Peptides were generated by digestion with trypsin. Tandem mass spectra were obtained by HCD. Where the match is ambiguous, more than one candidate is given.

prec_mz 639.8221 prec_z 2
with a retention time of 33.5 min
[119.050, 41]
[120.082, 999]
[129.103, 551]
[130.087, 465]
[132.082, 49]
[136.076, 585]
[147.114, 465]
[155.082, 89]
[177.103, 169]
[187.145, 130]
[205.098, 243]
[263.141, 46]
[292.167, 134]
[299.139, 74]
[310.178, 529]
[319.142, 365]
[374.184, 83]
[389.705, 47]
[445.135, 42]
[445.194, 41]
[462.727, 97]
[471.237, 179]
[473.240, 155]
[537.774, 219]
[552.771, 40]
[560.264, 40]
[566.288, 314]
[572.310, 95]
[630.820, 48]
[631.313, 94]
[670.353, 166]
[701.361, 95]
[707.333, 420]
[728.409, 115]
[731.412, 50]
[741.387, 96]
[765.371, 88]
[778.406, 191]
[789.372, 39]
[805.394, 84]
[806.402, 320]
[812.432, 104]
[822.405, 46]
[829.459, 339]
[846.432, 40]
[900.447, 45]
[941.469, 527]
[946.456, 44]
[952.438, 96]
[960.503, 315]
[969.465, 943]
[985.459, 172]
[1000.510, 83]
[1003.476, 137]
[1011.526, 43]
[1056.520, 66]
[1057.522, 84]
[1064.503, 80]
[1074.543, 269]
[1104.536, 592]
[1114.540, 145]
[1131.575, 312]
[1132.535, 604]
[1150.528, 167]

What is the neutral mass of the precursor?
1277.630 Da, which is the difference m/z − 1.00728 multiplied by 2.

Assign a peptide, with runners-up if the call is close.
FGNMTRVYYK
Confidence in the match: confident, 99%

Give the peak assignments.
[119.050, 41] unassigned
[120.082, 999] imm F
[129.103, 551] y1-H2O
[130.087, 465] y1-NH3
[132.082, 49] unassigned
[136.076, 585] imm Y
[147.114, 465] y1
[155.082, 89] unassigned
[177.103, 169] a2
[187.145, 130] unassigned
[205.098, 243] b2
[263.141, 46] internal VY
[292.167, 134] y2-H2O
[299.139, 74] unassigned
[310.178, 529] y2
[319.142, 365] b3
[374.184, 83] unassigned
[389.705, 47] unassigned
[445.135, 42] unassigned
[445.194, 41] unassigned
[462.727, 97] unassigned
[471.237, 179] unassigned
[473.240, 155] y3
[537.774, 219] y8++
[552.771, 40] unassigned
[560.264, 40] unassigned
[566.288, 314] y9++
[572.310, 95] y4
[630.820, 48] prec-H2O++
[631.313, 94] prec-NH3++
[670.353, 166] unassigned
[701.361, 95] unassigned
[707.333, 420] b6
[728.409, 115] y5
[731.412, 50] unassigned
[741.387, 96] unassigned
[765.371, 88] unassigned
[778.406, 191] a7
[789.372, 39] b7-NH3
[805.394, 84] unassigned
[806.402, 320] b7
[812.432, 104] y6-NH3
[822.405, 46] unassigned
[829.459, 339] y6
[846.432, 40] unassigned
[900.447, 45] unassigned
[941.469, 527] a8
[946.456, 44] unassigned
[952.438, 96] b8-NH3
[960.503, 315] y7
[969.465, 943] b8
[985.459, 172] unassigned
[1000.510, 83] unassigned
[1003.476, 137] unassigned
[1011.526, 43] unassigned
[1056.520, 66] unassigned
[1057.522, 84] y8-NH3
[1064.503, 80] unassigned
[1074.543, 269] y8
[1104.536, 592] a9
[1114.540, 145] y9-NH3
[1131.575, 312] y9
[1132.535, 604] b9
[1150.528, 167] unassigned